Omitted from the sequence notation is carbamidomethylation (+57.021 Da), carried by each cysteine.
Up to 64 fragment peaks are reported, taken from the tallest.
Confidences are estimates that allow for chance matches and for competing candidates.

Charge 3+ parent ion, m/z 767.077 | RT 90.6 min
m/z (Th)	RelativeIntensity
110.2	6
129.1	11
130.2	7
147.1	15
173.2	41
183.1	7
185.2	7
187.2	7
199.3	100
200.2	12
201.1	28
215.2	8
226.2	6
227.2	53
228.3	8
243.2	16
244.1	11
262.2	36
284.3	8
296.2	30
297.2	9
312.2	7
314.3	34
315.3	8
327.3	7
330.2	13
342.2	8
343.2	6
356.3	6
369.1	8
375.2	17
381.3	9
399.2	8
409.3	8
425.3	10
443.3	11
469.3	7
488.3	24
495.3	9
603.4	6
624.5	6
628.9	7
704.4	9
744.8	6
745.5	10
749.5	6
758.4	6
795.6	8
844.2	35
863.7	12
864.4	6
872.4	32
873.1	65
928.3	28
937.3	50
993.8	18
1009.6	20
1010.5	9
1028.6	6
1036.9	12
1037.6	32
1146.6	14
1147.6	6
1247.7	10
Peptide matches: {"LLSLEGPTGALTHGTFTDLLDK": 0.99}
PTMs: none | Elemental formula: C103H167N25O34 | Backbone bonds with an ion: 16 of 21 | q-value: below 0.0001 | Observed mass: 2298.209 Da | Order taken from the database: G9-L11, G14-F16
Explained peaks: 110.2 is immonium H, 129.1 is y(1)-H2O, 147.1 is y(1), 199.3 is a(2), 227.2 is b(2), 262.2 is y(2), 296.2 is b(3)-H2O, 314.3 is b(3), 375.2 is y(3), 409.3 is b(4)-H2O, 488.3 is y(4), 603.4 is y(5), 624.5 is y(11)++, 704.4 is y(6), 744.8 is y(14)++, 795.6 is y(15)++, 844.2 is y(16)++, 863.7 is y(17)-H2O++, 872.4 is y(17)++, 937.3 is y(18)++, 993.8 is y(19)++, 1009.6 is y(9), 1010.5 is y(9) 13C, 1036.9 is y(20)++, 1146.6 is y(10), 1147.6 is y(10) 13C, 1247.7 is y(11)

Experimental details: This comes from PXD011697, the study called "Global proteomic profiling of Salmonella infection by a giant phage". Conditions of this sample: organism: Salmonella enterica serovar Typhimurium; material: cells; medium: M9CA medium with glucose. The digestion used trypsin. The instrument in this experiment was Orbitrap Fusion Lumos. Expect fragment mass errors of up to 0.5 m/z.